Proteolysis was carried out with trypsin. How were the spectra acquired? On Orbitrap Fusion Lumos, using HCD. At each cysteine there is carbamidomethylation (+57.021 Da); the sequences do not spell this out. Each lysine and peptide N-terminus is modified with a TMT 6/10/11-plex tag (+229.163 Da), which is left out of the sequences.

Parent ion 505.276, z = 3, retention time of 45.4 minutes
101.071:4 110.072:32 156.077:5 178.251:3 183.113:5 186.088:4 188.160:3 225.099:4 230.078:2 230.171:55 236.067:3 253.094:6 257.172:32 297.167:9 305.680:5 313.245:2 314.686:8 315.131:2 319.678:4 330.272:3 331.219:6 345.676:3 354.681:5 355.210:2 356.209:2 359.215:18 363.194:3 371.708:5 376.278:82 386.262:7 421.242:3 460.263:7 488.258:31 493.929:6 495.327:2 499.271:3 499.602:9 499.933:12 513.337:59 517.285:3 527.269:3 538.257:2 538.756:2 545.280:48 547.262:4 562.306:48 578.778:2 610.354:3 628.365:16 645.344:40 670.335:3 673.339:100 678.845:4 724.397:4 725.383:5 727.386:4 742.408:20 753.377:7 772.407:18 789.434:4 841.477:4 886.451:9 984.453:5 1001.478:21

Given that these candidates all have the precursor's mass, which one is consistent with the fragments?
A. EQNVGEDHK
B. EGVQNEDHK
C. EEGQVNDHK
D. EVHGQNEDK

EEGQVNDHK, choice C. Compare the matched b and y ions: 8 for A, 8 for B, 16 for C and 2 for D.

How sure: 0.99
Peak assignments: {"immonium Q": 101.071, "immonium H": 110.072, "GQ internal": 186.088, "DH-CO internal": 225.099, "ND internal": 230.078, "cleaved tag": 230.171, "DH internal": 253.094, "y2++": 257.172, "y3-H2O++": 305.680, "y3++": 314.686, "EGQ internal": 315.131, "a1+": 331.219, "b1+": 359.215, "y4-NH3++": 363.194, "y4++": 371.708, "y1+": 376.278, "y5++": 421.242, "a2+": 460.263, "b2+": 488.258, "y2-H2O+": 495.327, "parent-H2O+++": 499.271, "parent-NH3+++": 499.602, "parent-NH3+++ isotope": 499.933, "y2+": 513.337, "a3+": 517.285, "b3-H2O+": 527.269, "b3+": 545.280, "y3-H2O+": 610.354, "y3+": 628.365, "a4+": 645.344, "b4+": 673.339, "y4-H2O+": 724.397, "y4-NH3+": 725.383, "y4+": 742.408, "b5+": 772.407, "y5+": 841.477, "b6+": 886.451, "b7-NH3+": 984.453, "b7+": 1001.478}